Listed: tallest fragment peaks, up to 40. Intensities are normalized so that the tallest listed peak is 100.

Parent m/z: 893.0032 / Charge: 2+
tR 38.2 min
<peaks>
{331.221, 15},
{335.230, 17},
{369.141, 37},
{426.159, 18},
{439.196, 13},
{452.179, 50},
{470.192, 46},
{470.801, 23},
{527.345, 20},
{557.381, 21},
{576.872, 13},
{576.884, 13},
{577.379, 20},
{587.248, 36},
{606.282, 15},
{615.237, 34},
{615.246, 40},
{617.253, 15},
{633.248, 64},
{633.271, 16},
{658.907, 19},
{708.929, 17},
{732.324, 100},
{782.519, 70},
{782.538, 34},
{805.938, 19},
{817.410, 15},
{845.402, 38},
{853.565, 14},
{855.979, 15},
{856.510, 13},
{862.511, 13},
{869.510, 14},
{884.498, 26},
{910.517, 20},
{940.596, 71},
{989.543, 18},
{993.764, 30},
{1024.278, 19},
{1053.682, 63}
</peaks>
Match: [Gln->pyro-Glu]-QEQTYVISAPKILRVG
ID confidence: 99%
Formula: C81H133N21O24 | Calculated mass: 1783.9832 Da | Explained intensity: 64% | Bonds covered: 9 of 15 | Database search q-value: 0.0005 | Observed mass: 1783.992 Da | Order not fixed by the main ion series: Q1-Q3, P10-K11, I12-R14, V15-G16
Fragment ions: b3 (369.141), b4-H2O (452.179), b4 (470.192), y9++ (470.801), y10++ (527.345), y5 (557.381), y11++ (576.872), b5-H2O (615.237), b5 (633.248), y13++ (708.929), b6 (732.324), y7 (782.519), b14++ (805.938), a7 (817.410), b7 (845.402), y8 (853.565), p-NH3++ (884.498), y9 (940.596), y10 (1053.682)

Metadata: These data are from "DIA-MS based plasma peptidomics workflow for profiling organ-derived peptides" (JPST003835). Species sampled: Mus musculus. Sample conditions: material: plasma; extract: endogenous peptide extract. Enzyme: none (no digestion step). The mass spectrometer was timsTOF HT.